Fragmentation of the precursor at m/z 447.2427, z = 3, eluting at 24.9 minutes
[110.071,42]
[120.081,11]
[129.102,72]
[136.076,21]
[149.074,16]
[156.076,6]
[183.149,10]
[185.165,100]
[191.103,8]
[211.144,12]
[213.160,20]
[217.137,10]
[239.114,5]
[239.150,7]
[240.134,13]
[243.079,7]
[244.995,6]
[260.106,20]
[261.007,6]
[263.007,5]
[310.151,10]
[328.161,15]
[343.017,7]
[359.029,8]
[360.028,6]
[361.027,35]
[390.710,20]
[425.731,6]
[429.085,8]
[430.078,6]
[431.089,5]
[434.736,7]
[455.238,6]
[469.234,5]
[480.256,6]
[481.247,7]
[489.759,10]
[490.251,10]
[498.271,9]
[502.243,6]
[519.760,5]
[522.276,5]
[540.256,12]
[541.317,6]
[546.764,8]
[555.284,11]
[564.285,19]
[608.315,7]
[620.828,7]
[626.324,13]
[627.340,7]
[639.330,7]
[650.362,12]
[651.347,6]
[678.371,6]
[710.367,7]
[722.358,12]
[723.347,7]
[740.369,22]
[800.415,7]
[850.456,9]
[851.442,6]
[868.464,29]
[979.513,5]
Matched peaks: 185.17 = a2+ | 110.07 = immonium H | 868.46 = y9+ | 740.37 = y8+ | 213.16 = b2+ | 260.11 = internal MQ | 564.29 = y11++ | 328.16 = y3+ | 626.32 = y7+ | 722.36 = y8-H2O+ | 555.28 = y11-H2O++ | 310.15 = y3-H2O+ | 489.76 = y10-H2O++ | 490.25 = y10-NH3++ | 498.27 = y5+ | 850.46 = y9-H2O+ | 191.10 = y2+ | 620.83 = y12++ | 723.35 = y8-NH3+ | 434.74 = y9++ | 608.32 = y7-H2O+ | 425.73 = y9-H2O++ | 480.26 = y5-H2O+ | 851.44 = y9-NH3+ | 502.24 = internal MQKN | 239.11 = internal HT
Putative peptide: VIMQKNGAGLHTA
Reliability: 99%
Calculated mass: 1338.7078 Da | Mass error: -1.1 ppm | Share of listed intensity explained: 51% | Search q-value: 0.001 | Protein: Dynein light chain Tctex-type 1 (DYNLT1, P63172) | Residues: 68-80 | Observed mass: 1338.706 Da

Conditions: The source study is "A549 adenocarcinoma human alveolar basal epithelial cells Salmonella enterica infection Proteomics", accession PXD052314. The study's record names Escherichia coli and Homo sapiens. Sample conditions: strain: A549; material: cells. The peptides were not produced by a protease digestion step. For these measurements the instrument was Orbitrap Exploris 480 and fragmentation was done by HCD.